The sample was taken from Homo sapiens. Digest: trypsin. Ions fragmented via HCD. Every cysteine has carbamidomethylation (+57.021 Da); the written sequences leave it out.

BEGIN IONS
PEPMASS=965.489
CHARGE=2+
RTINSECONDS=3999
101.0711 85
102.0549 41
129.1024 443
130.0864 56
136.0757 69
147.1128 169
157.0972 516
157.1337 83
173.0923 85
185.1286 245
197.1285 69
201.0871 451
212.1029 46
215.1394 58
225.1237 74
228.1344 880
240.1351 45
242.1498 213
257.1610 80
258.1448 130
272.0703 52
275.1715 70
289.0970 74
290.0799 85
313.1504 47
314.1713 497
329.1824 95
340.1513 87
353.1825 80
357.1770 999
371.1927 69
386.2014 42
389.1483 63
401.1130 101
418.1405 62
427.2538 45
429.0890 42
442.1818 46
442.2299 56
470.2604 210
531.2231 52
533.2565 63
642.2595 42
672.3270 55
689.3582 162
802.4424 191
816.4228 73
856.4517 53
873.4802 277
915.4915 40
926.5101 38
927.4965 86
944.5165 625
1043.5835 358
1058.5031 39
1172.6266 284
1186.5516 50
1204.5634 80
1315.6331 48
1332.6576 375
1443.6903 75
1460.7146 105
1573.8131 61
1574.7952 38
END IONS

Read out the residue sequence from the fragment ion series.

With m/z 965.489 and charge 2+, the precursor has a neutral mass of 1928.963 Da.

Reading from the C-terminal end, the y series starts at water plus a proton (19.018):
y1 147.1128: +128.0950 = K
y2 275.1715: +128.0587 = Q
y4 533.2565: +258.0850 = tentatively E + E
y5 689.3582: +156.1017 = R
y6 802.4424: +113.0842 = L/I
y7 873.4802: +71.0378 = A
y8 944.5165: +71.0363 = A
y9 1043.5835: +99.0670 = V
y10 1172.6266: +129.0431 = E
y11 1332.6576: +160.0310 = C(+57.02)
y12 1460.7146: +128.0570 = Q
y13 1573.8131: +113.0985 = L/I
Remaining mass between the last y ion and MH+: 356.16 = a stretch that the mass alone does not identify

b series | from N-terminus | start H+ (1.007):
b(n) 157.0972: +156.0899 = a mass that would fit R, or G + V
b(n) 228.1344: +71.0372 = A
b(n) 357.1770: +129.0426 = E
b(n) 470.2604: +113.0834 = L/I

Together the steps give <156.0899>AELQCEVAALR<258.0850>QK, with each open stretch written as its mass. Any L could be I.

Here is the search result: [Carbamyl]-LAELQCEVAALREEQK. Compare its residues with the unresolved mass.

[Carbamyl]-L weighs 156.090, for the gap of 156.0899.
EE weighs 258.085, for the gap of 258.0850.
The whole peptide comes to 1928.963 Da, against 1928.963 measured.

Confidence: 0.99
Annotation: 357.18: b3+, 228.13: b2+, 944.52: y8+, 157.10: b1+, 314.17: int(AEL), 201.09: int(AE), 129.10: a1+, 1332.66: y11+, 1043.58: y9+, 1172.63: y10+, 873.48: y7+, 185.13: int(AL), 242.15: int(LQ), 470.26: b4+, 802.44: y6+, 147.11: y1+, 689.36: y5+, 258.14: y2-NH3+, 1460.71: y12+, 329.18: a3+, 927.50: y8-NH3+, 173.09: int(AE-CO), 290.08: int(CE), 101.07: imm. Q, 157.13: int(AL-CO), 257.16: y2-H2O+, 353.18: int(ELQ-H2O), 1443.69: y12-NH3+, 289.10: int(QC), 275.17: y2+, 371.19: int(ELQ), 389.15: int(CEV), 533.26: y4+, 418.14: int(QCE), 1573.81: y13+, 130.09: y1-NH3+, 442.23: int(AELQ), 672.33: y5-NH3+, 856.45: y7-NH3+, 272.07: int(CE-H2O), 531.22: int(ELQC), 1315.63: y11-NH3+, 386.20: y3-H2O+, 102.05: imm. E, 926.51: y8-H2O+